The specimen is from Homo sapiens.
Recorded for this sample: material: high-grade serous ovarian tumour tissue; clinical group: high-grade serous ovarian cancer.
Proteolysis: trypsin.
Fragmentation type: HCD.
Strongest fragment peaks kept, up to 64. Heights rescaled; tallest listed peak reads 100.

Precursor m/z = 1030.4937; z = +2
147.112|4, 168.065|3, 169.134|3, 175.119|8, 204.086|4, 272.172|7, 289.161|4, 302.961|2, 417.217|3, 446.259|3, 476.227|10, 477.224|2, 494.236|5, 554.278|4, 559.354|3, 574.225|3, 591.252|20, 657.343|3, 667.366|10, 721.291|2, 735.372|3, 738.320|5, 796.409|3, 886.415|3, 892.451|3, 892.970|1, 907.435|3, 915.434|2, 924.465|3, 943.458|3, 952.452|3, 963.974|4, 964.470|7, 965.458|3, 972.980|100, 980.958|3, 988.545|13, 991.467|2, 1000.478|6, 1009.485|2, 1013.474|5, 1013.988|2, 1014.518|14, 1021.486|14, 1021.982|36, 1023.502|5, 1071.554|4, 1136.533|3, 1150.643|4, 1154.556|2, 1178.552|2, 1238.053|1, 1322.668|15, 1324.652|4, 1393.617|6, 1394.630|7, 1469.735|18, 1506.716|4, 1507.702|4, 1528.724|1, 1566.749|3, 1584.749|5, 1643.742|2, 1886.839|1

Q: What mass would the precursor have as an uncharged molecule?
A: The value is 2058.973 Da, the product of (m/z − 1.00728) and 2.

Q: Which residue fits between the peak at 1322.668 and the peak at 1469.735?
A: Here the gap is 147.067, a match for phenylalanine (F) with its residue mass of 147.068.

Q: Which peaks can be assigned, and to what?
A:
972.980 → y17²⁺
1021.982 → precursor-NH3²⁺
591.252 → b5
1469.735 → y13
1322.668 → y12
1021.486 → precursor-H2O²⁺
476.227 → b4
667.366 → y6
175.119 → y1
1394.630 → b12 iso1
964.470 → y17-NH3²⁺
1393.617 → b12
1584.749 → y14
738.320 → b6
554.278 → y5
289.161 → y3
963.974 → y17-H2O²⁺
1506.716 → b13
417.217 → y4
924.465 → y8
796.409 → y7
574.225 → b5-NH3
1566.749 → y14-H2O
1136.533 → b10
886.415 → b15²⁺
907.435 → y8-NH3
735.372 → y13²⁺
1154.556 → y10
1643.742 → b14
721.291 → b6-NH3

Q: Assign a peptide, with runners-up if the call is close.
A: DGFRDFPAMVQELHQGGR
Match confidence: secure, 99%
Alternatives: -

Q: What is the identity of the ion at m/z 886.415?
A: The identity of the m/z 886.415 peak is b15²⁺: the first 15 residues (DGFRDFPAMVQELHQ), charge 2+.

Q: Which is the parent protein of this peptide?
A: Lysosomal alpha-glucosidase (GAA, P10253), residues 419 to 436.

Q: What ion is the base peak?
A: The peak at m/z 972.980 is assigned to y17²⁺, which represents the last 17 residues (GFRDFPAMVQELHQGGR), charge 2+.